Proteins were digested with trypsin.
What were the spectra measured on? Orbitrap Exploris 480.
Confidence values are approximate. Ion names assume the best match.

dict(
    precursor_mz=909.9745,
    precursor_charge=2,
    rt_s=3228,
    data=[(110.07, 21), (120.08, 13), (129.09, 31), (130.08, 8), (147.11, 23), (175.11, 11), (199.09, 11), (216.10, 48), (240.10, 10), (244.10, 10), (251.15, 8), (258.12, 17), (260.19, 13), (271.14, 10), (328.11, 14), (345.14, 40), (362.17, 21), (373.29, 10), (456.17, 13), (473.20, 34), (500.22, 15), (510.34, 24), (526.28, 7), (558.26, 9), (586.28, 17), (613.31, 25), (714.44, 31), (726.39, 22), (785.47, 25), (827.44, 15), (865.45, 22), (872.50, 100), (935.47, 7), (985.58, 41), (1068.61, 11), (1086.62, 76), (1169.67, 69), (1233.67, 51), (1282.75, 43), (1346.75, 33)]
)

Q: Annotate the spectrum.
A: 260.19 -> y2 +LK, 510.34 -> y4 +HL, 714.44 -> y6 +GF, 785.47 -> y7 +A, 872.50 -> y8 +S, 985.58 -> y9 +I, 1086.62 -> y10 +T, 1233.67 -> y11 +M[Oxidation], 1346.75 -> y12 +L, 216.10 -> b2 +TN, 345.14 -> b3 +E, 473.20 -> b4 +Q, 586.28 -> b5 +L, 1068.61 -> y10-H2O, 1169.67 -> y11-CH4SO, 1282.75 -> y12-CH4SO, 328.11 -> b3-NH3, 456.17 -> b4-NH3, 251.15 -> internal HL, 110.07 -> imm(H), 120.08 -> imm(F)

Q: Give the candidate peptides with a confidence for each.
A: TNEQLM[Oxidation]TISAGFHLLK 0.99